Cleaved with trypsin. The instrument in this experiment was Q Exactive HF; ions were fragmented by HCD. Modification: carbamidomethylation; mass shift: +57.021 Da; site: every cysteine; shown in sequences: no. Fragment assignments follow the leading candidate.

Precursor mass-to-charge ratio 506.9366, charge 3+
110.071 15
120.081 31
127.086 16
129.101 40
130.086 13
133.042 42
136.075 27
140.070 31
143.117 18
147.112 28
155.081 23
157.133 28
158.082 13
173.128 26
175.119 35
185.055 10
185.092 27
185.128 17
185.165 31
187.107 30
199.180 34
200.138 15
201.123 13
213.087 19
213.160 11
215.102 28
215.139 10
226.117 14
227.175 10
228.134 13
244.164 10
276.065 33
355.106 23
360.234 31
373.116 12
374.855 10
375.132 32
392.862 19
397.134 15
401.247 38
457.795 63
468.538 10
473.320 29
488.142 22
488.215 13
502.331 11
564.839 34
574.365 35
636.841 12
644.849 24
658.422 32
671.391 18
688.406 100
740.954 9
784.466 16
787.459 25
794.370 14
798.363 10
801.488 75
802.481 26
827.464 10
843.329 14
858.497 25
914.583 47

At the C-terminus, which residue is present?
The residue is arginine (R).

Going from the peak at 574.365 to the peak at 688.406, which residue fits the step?
They sit 114.041 apart, and that matches asparagine (N) (residue mass 114.043).

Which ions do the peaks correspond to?
y1 +R at 175.12, y3 +GK at 360.23, y4 +L at 473.32, y5 +T at 574.37, y6 +N at 688.41, y7 +I at 801.49, y7(2+) at 401.25, y8 +I at 914.58, y8(2+) at 457.80, y10(2+) +DV at 564.84, y11(2+) +C at 644.85, y6-17 at 671.39, y7-17 at 784.47, b2-18 at 213.09, b3-18 at 373.12, b4-18 at 488.14, internal CDV at 375.13, internal CDVI at 488.22, C(cam) immonium at 133.04

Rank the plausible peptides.
ETCDVIINTLGKR
How sure: very high, 99%